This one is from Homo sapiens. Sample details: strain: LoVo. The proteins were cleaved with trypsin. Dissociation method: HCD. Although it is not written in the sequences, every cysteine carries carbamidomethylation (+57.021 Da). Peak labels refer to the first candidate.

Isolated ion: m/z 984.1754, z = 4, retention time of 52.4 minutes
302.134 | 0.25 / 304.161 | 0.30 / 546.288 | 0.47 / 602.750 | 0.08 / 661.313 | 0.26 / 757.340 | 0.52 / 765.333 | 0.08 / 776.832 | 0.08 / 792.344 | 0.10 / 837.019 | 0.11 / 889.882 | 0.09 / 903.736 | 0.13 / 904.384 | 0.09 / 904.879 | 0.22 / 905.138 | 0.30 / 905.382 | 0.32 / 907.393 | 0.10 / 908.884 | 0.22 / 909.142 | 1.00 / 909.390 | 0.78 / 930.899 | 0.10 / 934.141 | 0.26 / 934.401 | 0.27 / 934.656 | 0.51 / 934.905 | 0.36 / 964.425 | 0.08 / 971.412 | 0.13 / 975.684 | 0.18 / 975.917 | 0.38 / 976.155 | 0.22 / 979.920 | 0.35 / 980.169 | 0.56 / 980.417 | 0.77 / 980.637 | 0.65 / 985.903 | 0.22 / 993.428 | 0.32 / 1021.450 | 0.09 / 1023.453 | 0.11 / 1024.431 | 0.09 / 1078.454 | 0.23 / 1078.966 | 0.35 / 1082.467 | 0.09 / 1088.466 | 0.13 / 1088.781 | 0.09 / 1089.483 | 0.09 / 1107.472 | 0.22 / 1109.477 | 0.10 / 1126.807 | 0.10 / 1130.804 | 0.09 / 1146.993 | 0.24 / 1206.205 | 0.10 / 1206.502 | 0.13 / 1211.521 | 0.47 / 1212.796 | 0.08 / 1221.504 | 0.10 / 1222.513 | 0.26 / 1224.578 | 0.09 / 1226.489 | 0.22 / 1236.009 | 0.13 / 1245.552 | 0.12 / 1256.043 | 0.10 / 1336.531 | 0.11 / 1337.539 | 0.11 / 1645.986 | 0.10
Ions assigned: b3 at 302.134 | y2 at 304.161 | y4 at 546.288 | y10-NH3++ at 602.750 | y5 at 661.313 | b17++ at 889.882 | y32++++ at 908.884 | precursor-NH3++++ at 979.920 | precursor-NH3++++ isotope at 980.169 | precursor-NH3++++ 2nd isotope at 980.417 | y8 at 993.428 | y17++ at 1021.450 | b10 at 1024.431 | y18++ at 1078.454 | y28+++ at 1088.466 | y9 at 1107.472 | y19++ at 1146.993 | y32+++ at 1211.521 | y10 at 1221.504 | b12 at 1226.489 | y11 at 1336.531 | y11 isotope at 1337.539
Match: AETPSANHSESDSLSQHNDFLSDKDNNSNMDIEER
Confidence in the match: 90%
Runners-up: -
Mods: none | Molecular formula: C157H241N49O68S | Precursor mass error: +2.5 ppm | Backbone bonds with an ion: 14 of 34 | From protein: YEATS domain-containing protein 2 (YEATS2, Q9ULM3) | Position in protein: 130-164 | Species: Homo sapiens | Residues the ladder does not order: A1-T3, P4-N7, H8-E10, S11-D12, S13-Q16, D19-K24, S28-M30, I32-E33, E34-R35